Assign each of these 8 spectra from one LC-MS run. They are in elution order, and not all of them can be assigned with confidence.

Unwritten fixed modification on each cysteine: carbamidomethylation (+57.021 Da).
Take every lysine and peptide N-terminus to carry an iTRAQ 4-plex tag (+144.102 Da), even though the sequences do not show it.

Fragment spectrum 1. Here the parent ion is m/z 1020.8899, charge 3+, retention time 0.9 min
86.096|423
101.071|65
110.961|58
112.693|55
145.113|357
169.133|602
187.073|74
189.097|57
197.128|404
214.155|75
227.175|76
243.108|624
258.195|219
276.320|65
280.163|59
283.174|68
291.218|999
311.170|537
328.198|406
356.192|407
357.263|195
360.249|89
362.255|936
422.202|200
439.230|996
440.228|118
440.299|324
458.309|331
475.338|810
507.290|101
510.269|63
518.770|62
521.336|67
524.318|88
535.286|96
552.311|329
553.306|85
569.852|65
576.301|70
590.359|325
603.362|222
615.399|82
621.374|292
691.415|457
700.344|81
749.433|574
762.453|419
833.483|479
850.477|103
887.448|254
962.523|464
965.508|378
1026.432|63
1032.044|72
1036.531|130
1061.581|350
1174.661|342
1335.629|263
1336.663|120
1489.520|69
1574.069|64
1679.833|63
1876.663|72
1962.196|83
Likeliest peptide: LVTYQTDANGQPVNQILVEAATDIAK
Assignment confidence: 99%
Lower-ranked matches: none in contention
Precursor error: +3.1 ppm | Explained intensity: 78% | Order not shown by the fragments: N9-I16
Annotated peaks: 291.218 y1 | 439.230 internal-QPVN | 362.255 y2 | 475.338 y3 | 243.108 internal-NQ | 169.133 internal-PV-CO | 749.433 b5 | 311.170 internal-PVN | 833.483 y7 | 962.523 y8 | 691.415 y5 | 86.096 immonium L/I | 762.453 y6 | 356.192 internal-NQI | 197.128 internal-PV | 965.508 b7 | 1061.581 y9 | 1174.661 y10 | 458.309 b3 | 552.311 internal-PVNQI | 590.359 y4 | 440.299 b3-H2O | 621.374 b4 | 603.362 b4-H2O | 258.195 b1 | 357.263 b2 | 1036.531 b8 | 850.477 b6 | 227.175 internal-IL | 187.073 internal-DA | 101.071 immonium Q

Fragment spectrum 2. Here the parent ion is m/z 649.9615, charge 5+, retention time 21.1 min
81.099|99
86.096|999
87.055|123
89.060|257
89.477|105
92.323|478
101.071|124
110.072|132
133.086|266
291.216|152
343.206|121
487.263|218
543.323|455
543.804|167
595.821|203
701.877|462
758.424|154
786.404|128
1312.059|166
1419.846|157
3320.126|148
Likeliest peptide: DIGLPGVADAHIVLTNLTSQIGREEPNK
Assignment confidence: 90%
Lower-ranked matches: none in contention
Precursor error: +1.6 ppm | Explained intensity: 62% | Order not shown by the fragments: D1-L4, P5-H11, I12-L14, T15-L17, T18-Q20, G22-N27
Annotated peaks: 86.096 immonium L/I | 701.877 y11²⁺ | 543.323 b4 | 487.263 y7²⁺ | 595.821 b11²⁺ | 543.804 y8²⁺ | 758.424 b14²⁺ | 291.216 y1 | 110.072 immonium H | 101.071 immonium Q | 87.055 immonium N

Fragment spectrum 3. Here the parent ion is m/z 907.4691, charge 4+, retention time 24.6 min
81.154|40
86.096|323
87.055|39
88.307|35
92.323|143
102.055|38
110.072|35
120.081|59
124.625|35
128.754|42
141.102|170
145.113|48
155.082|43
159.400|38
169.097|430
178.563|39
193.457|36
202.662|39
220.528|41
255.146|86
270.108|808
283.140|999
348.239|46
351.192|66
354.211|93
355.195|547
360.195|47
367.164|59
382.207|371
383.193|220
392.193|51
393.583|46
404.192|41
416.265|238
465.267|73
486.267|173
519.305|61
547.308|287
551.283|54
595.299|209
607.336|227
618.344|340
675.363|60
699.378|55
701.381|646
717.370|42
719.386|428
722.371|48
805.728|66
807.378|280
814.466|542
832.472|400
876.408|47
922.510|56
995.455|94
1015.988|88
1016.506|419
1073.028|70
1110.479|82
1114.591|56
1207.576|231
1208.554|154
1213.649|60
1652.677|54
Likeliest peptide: GTLMATLPANVPGDIPAIGFISHVDTSPDCSGK
Assignment confidence: 90%
Lower-ranked matches: none in contention
Precursor error: +3.0 ppm | Explained intensity: 77% | Order not shown by the fragments: G1-L3, P8-N10, P12-D14, P16-V24, T26-S27, P28-D29, C30-S31, G32-K33
Annotated peaks: 283.140 internal-PAN | 270.108 internal-PGD | 701.381 b6-H2O | 814.466 b7-H2O | 169.097 internal-PA | 719.386 b6 | 1016.506 y18²⁺ | 832.472 b7 | 382.207 internal-PANV | 618.344 b5 | 86.096 immonium L/I | 547.308 b4 | 807.378 y6 | 416.265 b3 | 1207.576 y22²⁺ | 383.193 internal-PGDI | 595.299 y4 | 486.267 internal-PAIGF | 141.102 internal-PA-CO | 995.455 y8 | 1110.479 y9 | 1073.028 y19²⁺ | 519.305 a4 | 1213.649 b11 | 120.081 immonium F | 1114.591 b10 | 551.283 internal-PGDIPA | 876.408 y7-H2O | 348.239 y2 | 155.082 internal-PG | 404.192 y6²⁺ | 87.055 immonium N | 110.072 immonium H

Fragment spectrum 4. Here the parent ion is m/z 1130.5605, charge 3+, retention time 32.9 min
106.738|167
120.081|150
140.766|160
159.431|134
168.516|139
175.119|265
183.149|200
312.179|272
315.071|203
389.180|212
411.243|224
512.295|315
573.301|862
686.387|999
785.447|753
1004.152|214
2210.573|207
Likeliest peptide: DEIALVLFGTDGTDNPLSGGDQYQNITVHR
Assignment confidence: 90%
Lower-ranked matches: none in contention
Precursor error: -1.8 ppm | Explained intensity: 74% | Order not shown by the fragments: D1-E2, I3-A4, L7-I26
Annotated peaks: 686.387 b5 | 573.301 b4 | 785.447 b6 | 512.295 y4 | 312.179 y2 | 175.119 y1 | 411.243 y3 | 389.180 b2 | 120.081 immonium F

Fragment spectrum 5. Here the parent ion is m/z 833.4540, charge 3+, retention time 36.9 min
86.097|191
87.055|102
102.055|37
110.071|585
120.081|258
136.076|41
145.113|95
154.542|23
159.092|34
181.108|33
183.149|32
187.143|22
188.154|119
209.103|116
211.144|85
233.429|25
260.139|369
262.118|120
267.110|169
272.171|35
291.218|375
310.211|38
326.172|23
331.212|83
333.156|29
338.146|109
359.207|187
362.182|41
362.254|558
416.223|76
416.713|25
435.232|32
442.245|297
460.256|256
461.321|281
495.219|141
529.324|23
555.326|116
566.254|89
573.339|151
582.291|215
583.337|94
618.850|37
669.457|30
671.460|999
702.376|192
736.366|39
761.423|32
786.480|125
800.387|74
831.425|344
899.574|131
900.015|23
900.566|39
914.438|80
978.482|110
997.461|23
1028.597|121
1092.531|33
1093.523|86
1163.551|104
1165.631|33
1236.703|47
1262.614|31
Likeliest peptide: DVTIEEFNAVAHELDPIVAK
Assignment confidence: 99%
Lower-ranked matches: none in contention
Precursor error: +3.8 ppm | Explained intensity: 86% | Order not shown by the fragments: P16-I17
Annotated peaks: 671.460 y5 | 110.071 immonium H | 362.254 y2 | 291.218 y1 | 260.139 b1 | 831.425 b6 | 442.245 b3-H2O | 461.321 y3 | 120.081 immonium F | 460.256 b3 | 702.376 b5 | 86.097 immonium L/I | 359.207 b2 | 267.110 internal-HE | 573.339 b4 | 495.219 internal-HELD | 899.574 y7 | 786.480 y6 | 1028.597 y8 | 262.118 internal-FN | 555.326 b4-H2O | 209.103 internal-AH | 978.482 b7 | 338.146 internal-AHE | 1163.551 b9 | 87.055 immonium N | 583.337 y9²⁺ | 211.144 internal-PI | 331.212 a2 | 914.438 b15²⁺ | 800.387 b13²⁺ | 1236.703 y10 | 310.211 internal-PIV | 618.850 y10²⁺ | 102.055 immonium E | 181.108 internal-AH-CO | 1092.531 b8 | 183.149 internal-PI-CO | 1262.614 b10 | 333.156 internal-FNA | 326.172 internal-LDP

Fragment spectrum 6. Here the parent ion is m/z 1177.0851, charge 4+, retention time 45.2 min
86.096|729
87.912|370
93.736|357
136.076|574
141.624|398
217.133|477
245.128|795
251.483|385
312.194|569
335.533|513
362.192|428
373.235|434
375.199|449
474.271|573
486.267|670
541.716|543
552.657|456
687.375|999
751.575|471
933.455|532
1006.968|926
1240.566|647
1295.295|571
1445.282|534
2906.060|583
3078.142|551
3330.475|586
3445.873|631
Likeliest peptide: TEVVNYCTEAPFIQTLCPTLVLGPGSINQAHQPDEYLETR
Assignment confidence: 60%
Lower-ranked matches: none in contention
Annotated peaks: 687.375 b5 | 86.096 immonium L/I | 486.267 internal-PFIQ | 1240.566 b9 | 136.076 immonium Y | 474.271 b3 | 312.194 internal-PTL | 375.199 b2

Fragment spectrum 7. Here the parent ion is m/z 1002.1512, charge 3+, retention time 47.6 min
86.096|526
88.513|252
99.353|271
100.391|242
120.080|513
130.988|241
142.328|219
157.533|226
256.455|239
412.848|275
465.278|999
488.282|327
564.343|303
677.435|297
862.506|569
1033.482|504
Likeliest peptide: TIELSDDDFLGECECTLGQIVSSK
Assignment confidence: 90%
Lower-ranked matches: none in contention
Precursor error: +0.7 ppm | Explained intensity: 67% | Order not shown by the fragments: T1-E3, L4-D8, F9-L17, G18-Q19, S22-K24
Annotated peaks: 465.278 y3 | 862.506 y7 | 86.096 immonium L/I | 120.080 immonium F | 1033.482 b8 | 488.282 b3 | 564.343 y4 | 677.435 y5

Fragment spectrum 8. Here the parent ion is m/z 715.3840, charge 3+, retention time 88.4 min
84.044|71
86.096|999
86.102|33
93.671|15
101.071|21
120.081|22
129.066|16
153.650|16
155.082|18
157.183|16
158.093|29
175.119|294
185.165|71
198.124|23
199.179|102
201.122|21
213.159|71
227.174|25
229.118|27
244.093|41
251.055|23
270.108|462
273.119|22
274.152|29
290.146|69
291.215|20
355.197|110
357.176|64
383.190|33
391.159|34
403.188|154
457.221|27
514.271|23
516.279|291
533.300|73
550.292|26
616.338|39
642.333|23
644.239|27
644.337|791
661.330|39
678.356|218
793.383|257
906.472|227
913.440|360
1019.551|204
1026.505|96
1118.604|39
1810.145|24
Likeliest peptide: EEIQPGDIVIIDQFIDR
Assignment confidence: 99%
Lower-ranked matches: none in contention
Precursor error: +0.9 ppm | Explained intensity: 90% | Order not shown by the fragments: P5-D7, F14-I15
Annotated peaks: 86.096 immonium L/I | 644.337 b4 | 270.108 internal-PGD | 913.440 b7 | 175.119 y1 | 516.279 b3 | 793.383 y6 | 906.472 y7 | 678.356 y5 | 1019.551 y8 | 403.188 b2 | 199.179 internal-II-CO | 185.165 internal-IV-CO | 84.044 immonium E-H2O | 213.159 internal-IV | 290.146 y2 | 357.176 internal-IDQ | 244.093 internal-DQ | 616.338 a4 | 661.330 y5-NH3 | 1118.604 y9 | 391.159 internal-DQF | 383.190 internal-PGDI | 274.152 b1 | 158.093 y1-NH3 | 229.118 internal-DI | 550.292 y4 | 227.174 internal-II | 273.119 y2-NH3 | 120.081 immonium F | 201.122 internal-DI-CO | 101.071 immonium Q | 155.082 internal-PG

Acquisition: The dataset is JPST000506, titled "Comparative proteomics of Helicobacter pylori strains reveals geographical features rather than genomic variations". Conditions of this sample: organism: Helicobacter pylori. The protein sample was treated with trypsin for digestion.